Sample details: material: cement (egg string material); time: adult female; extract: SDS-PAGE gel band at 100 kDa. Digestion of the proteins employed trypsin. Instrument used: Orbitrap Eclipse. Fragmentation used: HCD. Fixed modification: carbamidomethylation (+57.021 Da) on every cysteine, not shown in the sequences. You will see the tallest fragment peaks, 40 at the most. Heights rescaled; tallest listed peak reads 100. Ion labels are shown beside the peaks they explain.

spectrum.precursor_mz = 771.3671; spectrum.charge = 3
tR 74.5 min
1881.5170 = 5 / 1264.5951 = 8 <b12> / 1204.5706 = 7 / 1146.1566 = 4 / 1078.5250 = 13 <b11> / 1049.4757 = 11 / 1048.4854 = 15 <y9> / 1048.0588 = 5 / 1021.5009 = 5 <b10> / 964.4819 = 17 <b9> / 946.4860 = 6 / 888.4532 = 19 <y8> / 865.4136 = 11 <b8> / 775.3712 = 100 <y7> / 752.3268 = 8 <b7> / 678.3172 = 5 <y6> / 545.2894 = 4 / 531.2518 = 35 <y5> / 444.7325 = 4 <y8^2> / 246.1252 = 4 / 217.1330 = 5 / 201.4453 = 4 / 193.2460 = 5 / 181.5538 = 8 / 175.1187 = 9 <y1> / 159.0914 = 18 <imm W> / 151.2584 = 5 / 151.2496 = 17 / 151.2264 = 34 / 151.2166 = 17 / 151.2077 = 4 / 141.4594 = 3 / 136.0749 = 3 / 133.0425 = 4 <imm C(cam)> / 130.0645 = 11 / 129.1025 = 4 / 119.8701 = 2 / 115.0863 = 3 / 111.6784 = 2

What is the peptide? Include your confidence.
GNLHNSEIVGGWCLPFPGSDR
Match probability: 0.99

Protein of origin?
Saccharopine dehydrogenase NADP binding domain-containing protein (A0A0K2TXB5), residues 218 to 238 (not unique: other genes encoding it, 1).

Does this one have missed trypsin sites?
Zero missed sites.